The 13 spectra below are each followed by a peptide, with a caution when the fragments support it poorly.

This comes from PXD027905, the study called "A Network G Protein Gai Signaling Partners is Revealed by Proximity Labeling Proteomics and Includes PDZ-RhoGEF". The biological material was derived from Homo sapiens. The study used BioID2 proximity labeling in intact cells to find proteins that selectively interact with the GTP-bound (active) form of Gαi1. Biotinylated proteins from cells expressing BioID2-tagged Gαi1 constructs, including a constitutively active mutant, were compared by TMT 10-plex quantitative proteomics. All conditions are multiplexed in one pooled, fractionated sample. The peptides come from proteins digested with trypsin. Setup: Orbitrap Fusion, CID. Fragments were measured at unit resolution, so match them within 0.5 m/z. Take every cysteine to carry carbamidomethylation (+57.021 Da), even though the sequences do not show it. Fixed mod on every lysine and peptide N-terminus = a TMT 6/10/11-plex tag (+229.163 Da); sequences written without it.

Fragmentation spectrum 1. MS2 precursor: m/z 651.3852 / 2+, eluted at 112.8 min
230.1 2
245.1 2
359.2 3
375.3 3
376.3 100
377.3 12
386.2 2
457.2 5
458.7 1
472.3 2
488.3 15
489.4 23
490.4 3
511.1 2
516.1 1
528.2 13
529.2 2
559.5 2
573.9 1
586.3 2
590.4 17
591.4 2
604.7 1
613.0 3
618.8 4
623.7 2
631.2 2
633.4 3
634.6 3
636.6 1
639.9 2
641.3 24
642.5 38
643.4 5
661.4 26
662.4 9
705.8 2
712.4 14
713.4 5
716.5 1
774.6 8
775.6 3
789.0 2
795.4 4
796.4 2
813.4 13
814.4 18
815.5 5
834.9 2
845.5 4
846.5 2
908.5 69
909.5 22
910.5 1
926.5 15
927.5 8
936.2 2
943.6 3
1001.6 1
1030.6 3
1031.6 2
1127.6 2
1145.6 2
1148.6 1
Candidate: no reliable match
Precursor neutral mass: 1300.756 Da

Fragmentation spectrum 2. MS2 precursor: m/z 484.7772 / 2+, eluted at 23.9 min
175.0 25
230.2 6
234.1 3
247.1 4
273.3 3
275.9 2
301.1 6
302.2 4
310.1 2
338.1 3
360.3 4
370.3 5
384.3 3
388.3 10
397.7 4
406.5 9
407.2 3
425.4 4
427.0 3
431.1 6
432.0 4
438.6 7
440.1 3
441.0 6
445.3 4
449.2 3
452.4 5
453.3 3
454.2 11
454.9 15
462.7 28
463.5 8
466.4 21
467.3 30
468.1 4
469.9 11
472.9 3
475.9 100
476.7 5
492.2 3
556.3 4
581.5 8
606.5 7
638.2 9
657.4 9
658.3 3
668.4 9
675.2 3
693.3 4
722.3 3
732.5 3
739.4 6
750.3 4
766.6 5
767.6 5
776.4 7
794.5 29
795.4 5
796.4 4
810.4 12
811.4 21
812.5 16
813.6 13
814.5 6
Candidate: ASPATHR, 50%
Precursor neutral mass: 967.540 Da
Identified fragments:
175.0 y1
273.3 a1
301.1 b1
360.3 a2
370.3 b2-H2O
388.3 b2
467.3 b3-H2O
468.1 b3-H2O M+1
475.9 precursor-H2O++
556.3 b4
581.5 y5
657.4 b5
658.3 b5 M+1
668.4 y6
776.4 b6-H2O
794.5 b6
795.4 b6 M+1

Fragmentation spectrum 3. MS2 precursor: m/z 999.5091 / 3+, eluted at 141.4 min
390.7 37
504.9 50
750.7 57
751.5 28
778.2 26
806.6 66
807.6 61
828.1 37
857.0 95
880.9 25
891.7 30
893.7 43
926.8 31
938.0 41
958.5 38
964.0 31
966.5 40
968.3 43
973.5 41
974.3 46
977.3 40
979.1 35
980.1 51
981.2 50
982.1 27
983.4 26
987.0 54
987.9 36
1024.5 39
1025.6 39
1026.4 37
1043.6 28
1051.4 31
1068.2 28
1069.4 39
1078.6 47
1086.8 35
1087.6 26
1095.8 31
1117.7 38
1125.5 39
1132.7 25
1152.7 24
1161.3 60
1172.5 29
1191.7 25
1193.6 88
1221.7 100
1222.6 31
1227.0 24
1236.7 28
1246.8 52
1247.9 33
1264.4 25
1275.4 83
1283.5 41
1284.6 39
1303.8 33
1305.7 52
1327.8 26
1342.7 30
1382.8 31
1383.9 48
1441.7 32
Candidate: unidentified
Precursor neutral mass: 2995.505 Da

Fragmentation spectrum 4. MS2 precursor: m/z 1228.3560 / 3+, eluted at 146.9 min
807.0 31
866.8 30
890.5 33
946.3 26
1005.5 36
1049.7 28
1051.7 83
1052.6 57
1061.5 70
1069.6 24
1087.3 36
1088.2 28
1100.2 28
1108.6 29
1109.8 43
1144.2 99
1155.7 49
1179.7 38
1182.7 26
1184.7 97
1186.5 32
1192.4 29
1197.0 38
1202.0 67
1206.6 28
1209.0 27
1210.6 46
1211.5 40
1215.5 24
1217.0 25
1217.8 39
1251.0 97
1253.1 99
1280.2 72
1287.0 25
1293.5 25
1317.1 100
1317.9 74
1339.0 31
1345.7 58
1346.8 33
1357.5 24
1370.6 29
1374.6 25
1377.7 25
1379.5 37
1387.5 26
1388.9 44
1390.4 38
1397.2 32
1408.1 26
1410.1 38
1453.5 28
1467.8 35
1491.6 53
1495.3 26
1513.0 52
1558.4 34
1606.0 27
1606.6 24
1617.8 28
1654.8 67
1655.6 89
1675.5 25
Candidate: KIPDATPLLDASSLEYLFAQGQYDLVK, 55%
Precursor neutral mass: 3682.046 Da
Identified fragments:
866.8 y5
1005.5 b15++
1051.7 y7
1052.6 y7 M+1
1087.3 b16++
1179.7 y8
1253.1 b19++
1317.1 b20++
1345.7 b21++
1408.1 b9
1654.8 b26++

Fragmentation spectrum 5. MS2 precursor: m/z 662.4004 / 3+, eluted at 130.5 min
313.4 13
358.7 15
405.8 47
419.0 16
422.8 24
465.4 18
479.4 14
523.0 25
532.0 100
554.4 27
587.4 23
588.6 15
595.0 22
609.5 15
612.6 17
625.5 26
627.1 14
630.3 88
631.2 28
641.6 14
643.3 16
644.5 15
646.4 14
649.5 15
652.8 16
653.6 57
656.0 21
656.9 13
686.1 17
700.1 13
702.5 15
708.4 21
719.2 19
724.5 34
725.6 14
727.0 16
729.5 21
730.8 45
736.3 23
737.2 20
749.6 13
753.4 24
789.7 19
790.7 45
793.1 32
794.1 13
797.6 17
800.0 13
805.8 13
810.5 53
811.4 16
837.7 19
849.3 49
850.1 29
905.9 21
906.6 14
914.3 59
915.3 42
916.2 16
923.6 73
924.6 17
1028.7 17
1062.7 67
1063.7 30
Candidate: KEQLSGSPWILLR, 85%
Modified residues: only the fixed ones
Monoisotopic mass: 1984.1875 Da
Precursor mass error: -4.1 ppm
Bond coverage: 9 of 12
Protein's organism: Homo sapiens
Precursor neutral mass: 1984.179 Da
Residues whose order the peaks leave open: G6-S7, P8-W9, L12-R13
Identified fragments:
358.7 b2++
422.8 b3++
479.4 b4++
523.0 b5++
587.4 b1
595.0 b7++
700.1 y12++
736.3 b9++
793.1 b10++
797.6 y6
849.3 b11++
1028.7 y9

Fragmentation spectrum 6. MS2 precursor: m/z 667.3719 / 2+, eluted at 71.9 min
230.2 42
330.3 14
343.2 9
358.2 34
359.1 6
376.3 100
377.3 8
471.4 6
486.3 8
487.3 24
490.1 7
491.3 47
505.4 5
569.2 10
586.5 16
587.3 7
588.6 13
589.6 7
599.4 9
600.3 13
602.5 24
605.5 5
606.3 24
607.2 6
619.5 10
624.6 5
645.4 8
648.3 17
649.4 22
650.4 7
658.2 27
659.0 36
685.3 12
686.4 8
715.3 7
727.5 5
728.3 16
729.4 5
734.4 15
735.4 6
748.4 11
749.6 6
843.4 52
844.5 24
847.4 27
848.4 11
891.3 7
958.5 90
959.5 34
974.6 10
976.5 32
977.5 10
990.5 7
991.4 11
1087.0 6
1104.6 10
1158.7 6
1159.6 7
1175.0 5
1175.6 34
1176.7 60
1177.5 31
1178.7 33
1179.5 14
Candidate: QELQDDK, 85%
Modified residues: only the fixed ones
Monoisotopic mass: 1332.7291 Da
Precursor mass error: +0.1 ppm
Bond coverage: 6 of 6
Protein's organism: Homo sapiens
Precursor neutral mass: 1332.729 Da
Residues whose order the peaks leave open: none
Identified fragments:
330.3 a1
358.2 b1
359.1 b1 M+1
376.3 y1
377.3 y1 M+1
487.3 b2
491.3 y2
600.3 b3
606.3 y3
607.2 y3 M+1
658.2 precursor-H2O++
728.3 b4
729.4 b4 M+1
734.4 y4
735.4 y4 M+1
843.4 b5
844.5 b5 M+1
847.4 y5
848.4 y5 M+1
958.5 b6
959.5 b6 M+1
976.5 y6
977.5 y6 M+1

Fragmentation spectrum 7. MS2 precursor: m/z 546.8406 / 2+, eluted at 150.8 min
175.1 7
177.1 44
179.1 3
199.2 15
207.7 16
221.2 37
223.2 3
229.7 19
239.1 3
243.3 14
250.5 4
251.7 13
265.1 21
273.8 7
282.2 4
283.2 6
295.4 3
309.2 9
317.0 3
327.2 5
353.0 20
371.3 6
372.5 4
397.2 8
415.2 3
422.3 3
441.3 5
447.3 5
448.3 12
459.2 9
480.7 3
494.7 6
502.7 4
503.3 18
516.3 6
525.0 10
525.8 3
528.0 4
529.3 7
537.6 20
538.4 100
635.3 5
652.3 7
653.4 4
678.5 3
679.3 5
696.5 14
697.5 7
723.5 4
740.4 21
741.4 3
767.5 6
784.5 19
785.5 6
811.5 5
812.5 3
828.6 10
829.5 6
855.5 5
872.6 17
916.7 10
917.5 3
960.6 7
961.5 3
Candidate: no confident match
Precursor neutral mass: 1091.667 Da

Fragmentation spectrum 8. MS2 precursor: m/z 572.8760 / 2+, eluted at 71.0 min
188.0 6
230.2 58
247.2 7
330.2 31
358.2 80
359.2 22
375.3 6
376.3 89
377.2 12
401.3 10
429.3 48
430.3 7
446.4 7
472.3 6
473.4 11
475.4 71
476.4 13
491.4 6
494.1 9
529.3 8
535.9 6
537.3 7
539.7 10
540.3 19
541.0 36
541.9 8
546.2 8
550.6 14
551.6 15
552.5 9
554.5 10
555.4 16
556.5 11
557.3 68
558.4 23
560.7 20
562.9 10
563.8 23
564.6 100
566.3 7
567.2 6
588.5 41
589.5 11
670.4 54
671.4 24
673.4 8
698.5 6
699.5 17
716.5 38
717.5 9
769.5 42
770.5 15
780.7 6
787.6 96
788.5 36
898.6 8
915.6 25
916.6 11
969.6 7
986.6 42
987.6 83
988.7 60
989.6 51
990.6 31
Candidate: no reliable match
Precursor neutral mass: 1143.737 Da

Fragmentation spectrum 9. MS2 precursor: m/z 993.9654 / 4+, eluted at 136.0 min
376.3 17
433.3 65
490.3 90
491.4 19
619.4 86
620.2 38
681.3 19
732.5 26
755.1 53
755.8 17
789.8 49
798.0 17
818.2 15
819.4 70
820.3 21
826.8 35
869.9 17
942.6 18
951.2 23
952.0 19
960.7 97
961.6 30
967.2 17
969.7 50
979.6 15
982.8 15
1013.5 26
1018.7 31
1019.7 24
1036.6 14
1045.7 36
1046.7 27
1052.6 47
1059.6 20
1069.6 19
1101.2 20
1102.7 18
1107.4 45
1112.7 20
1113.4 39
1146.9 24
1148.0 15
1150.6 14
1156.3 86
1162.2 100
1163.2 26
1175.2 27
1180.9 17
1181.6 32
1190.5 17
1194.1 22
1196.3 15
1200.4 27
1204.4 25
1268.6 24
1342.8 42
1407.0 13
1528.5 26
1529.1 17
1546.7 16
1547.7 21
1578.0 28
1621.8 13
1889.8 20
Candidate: unassigned
Precursor neutral mass: 3971.832 Da

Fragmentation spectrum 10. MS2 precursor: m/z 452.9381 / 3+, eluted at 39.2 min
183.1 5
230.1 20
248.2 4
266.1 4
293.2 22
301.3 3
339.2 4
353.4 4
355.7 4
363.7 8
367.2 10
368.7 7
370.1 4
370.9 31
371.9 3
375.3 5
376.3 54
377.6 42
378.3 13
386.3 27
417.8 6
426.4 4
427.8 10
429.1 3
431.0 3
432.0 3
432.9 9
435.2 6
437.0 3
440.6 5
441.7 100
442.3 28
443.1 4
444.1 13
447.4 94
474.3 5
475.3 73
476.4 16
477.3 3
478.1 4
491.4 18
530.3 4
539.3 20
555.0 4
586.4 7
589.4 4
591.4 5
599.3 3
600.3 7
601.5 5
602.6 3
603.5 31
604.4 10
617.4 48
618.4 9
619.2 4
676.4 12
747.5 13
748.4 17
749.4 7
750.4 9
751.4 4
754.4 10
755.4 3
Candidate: ASTQHQVK, 90%
Modified residues: only the fixed ones
Monoisotopic mass: 1355.7927 Da
Precursor mass error: -0.2 ppm
Bond coverage: 5 of 7
Protein's organism: Homo sapiens
Precursor neutral mass: 1355.792 Da
Residues whose order the peaks leave open: S2-Q4
Identified fragments:
301.3 b1
370.9 y4++
376.3 y1
377.6 b5++
432.9 b6-H2O++
441.7 b6++
447.4 precursor-H2O+++
475.3 y2
476.4 y2 M+1
491.4 b7++
586.4 y3-NH3
599.3 b4-H2O
603.5 y3
604.4 y3 M+1
617.4 b4
618.4 b4 M+1
754.4 b5
755.4 b5 M+1

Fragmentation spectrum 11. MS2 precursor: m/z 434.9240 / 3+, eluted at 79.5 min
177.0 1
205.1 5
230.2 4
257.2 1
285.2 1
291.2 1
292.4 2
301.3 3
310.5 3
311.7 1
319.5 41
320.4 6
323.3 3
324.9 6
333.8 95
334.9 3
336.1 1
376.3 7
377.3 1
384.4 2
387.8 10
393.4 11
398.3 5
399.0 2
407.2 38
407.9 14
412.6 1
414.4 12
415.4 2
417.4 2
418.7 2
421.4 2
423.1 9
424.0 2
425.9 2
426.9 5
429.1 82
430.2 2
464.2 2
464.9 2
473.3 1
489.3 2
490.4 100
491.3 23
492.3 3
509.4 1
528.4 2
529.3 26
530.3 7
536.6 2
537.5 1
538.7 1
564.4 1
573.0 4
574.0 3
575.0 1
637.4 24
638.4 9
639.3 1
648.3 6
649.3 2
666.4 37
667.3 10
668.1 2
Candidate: LADHFGGK, 80%
Precursor neutral mass: 1301.750 Da
Identified fragments:
319.5 y4++
333.8 b4++
376.3 y1
377.3 y1 M+1
387.8 y5++
407.2 b5++
414.4 b2
415.4 b2 M+1
429.1 precursor-H2O+++
490.4 y3
491.3 y3 M+1
529.3 b3
530.3 b3 M+1
637.4 y4
638.4 y4 M+1
666.4 b4
667.3 b4 M+1

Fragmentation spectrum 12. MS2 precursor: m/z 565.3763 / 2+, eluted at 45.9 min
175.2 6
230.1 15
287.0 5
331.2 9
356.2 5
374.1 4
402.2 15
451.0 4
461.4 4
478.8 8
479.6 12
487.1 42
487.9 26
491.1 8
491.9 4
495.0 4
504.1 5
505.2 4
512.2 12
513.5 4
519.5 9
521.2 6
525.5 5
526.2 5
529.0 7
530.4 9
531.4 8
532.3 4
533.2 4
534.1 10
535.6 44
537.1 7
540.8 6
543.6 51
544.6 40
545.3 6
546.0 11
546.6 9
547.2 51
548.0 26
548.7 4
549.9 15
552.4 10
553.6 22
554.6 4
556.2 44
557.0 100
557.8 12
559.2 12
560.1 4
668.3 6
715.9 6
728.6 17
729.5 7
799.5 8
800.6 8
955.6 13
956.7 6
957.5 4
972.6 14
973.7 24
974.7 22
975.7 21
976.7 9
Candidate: no peptide assigned
Precursor neutral mass: 1128.738 Da

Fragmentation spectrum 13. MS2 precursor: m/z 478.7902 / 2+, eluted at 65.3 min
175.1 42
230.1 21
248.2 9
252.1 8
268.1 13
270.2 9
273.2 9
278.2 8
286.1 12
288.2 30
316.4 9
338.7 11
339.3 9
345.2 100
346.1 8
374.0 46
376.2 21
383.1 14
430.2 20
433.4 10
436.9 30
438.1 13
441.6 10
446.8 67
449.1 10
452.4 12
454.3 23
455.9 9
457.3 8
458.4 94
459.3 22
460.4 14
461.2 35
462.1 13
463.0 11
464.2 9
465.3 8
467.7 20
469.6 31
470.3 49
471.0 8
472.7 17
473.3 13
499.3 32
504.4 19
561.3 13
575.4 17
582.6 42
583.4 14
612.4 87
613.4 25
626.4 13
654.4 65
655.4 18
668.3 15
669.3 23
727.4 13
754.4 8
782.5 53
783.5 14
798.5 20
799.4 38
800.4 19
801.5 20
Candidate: VGPEGLR, 30% / DGLPGLR, 10%
Another sequence also explains some of the peaks.
Precursor neutral mass: 955.566 Da
Identified fragments (first sequence):
175.1 y1
270.2 y2-H2O
286.1 y5++
288.2 y2
345.2 y3
469.6 precursor-H2O++
612.4 b4
613.4 b4 M+1
669.3 b5
754.4 a6
782.5 b6
783.5 b6 M+1